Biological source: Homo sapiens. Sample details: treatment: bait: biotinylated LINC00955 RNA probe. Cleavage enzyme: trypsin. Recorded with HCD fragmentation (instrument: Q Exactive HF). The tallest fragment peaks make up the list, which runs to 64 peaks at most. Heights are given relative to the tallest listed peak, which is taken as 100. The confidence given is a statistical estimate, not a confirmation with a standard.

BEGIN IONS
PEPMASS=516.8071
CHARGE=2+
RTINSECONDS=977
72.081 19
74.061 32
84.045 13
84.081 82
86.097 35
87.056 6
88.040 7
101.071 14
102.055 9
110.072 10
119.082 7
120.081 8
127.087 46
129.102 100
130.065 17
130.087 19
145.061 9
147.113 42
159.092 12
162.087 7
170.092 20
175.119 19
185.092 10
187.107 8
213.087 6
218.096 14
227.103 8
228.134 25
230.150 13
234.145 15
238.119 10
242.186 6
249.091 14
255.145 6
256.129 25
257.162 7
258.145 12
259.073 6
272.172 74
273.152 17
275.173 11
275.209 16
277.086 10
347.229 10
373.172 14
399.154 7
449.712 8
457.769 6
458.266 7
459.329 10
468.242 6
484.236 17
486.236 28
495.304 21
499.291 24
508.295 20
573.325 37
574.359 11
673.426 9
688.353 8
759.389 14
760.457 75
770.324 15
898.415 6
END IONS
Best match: TK(carb)SVDALKK
Assignment confidence: probable, 85%
Alternative assignments: (carb)-TKSVDALKK, unlikely, 5%
Modified residues: carbamylation on K2
Formula: C44H81N13O15
Monoisotopic mass: 1031.5975 Da
Share of listed intensity explained: 46%
From protein: Pre-mRNA-processing factor 6 (PRPF6, O94906)
Order taken from the database: T1-K2, A6-L7
Ions assigned (top candidate):
| m/z | ion |
|---|---|
| 147.11 | y1 |
| 275.21 | y2 |
| 459.33 | y4 |
| 574.36 | y5 |
| 673.43 | y6 |
| 760.46 | y7 |
| 273.15 | b2 |
| 129.10 | y1-H2O |
| 130.09 | y1-NH3 |
| 457.77 | y8-NH3^2 |
| 255.15 | b2-H2O |
| 256.13 | b2-NH3 |
| 74.06 | a1 |
| 508.30 | parent-NH3^2 |
| 373.17 | internal-SVDA |
| 72.08 | V immonium |
| 84.08 | K-NH3 immonium |
| 86.10 | L/I immonium |
| 88.04 | D immonium |
| 458.27 | y8-NH3^2 13C |